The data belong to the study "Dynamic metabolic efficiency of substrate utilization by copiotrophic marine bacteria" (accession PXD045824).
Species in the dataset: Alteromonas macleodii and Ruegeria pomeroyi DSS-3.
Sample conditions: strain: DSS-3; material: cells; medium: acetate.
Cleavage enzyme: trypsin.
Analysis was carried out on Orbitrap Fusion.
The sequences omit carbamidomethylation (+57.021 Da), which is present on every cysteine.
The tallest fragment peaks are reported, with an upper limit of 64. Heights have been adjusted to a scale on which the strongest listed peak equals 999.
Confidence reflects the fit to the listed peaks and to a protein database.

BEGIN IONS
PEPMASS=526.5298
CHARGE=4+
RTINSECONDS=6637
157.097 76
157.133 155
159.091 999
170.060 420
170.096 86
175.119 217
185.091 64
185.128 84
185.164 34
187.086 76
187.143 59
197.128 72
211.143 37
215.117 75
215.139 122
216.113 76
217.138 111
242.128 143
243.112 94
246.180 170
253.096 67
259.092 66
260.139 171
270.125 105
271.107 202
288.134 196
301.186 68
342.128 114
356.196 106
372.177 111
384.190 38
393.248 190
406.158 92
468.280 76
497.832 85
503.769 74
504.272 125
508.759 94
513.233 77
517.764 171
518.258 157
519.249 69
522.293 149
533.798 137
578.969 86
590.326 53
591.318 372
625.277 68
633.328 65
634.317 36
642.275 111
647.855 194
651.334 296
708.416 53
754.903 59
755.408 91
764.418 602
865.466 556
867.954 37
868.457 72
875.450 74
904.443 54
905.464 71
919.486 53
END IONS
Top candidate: LAPSPEDVLDMARPVLSHR
Confidence: high
Also possible: none
Modified residues: none
Formula: C91H151N27O28S
Explained intensity: 18%
Order not fixed by the main ion series: L1-A2, P3-S4, P5-E6, D7-V8, A12-R13, P14-H18
Peaks accounted for:
- y1, 175.119
- y6, 708.416
- y8²⁺, 468.280
- y9²⁺, 533.798
- y10²⁺, 591.318
- y11²⁺, 647.855
- y13²⁺, 754.903
- y15²⁺, 867.954
- y15³⁺, 578.969
- b2, 185.128
- a2, 157.133
- y13²⁺ M+1, 755.408
- y15²⁺ M+1, 868.457
Likely also present: WTLEEFVK (2+), giving y2 246.180, b2 288.134, y3 393.248, y4 522.293, y5 651.334, y6 764.418, y7 865.466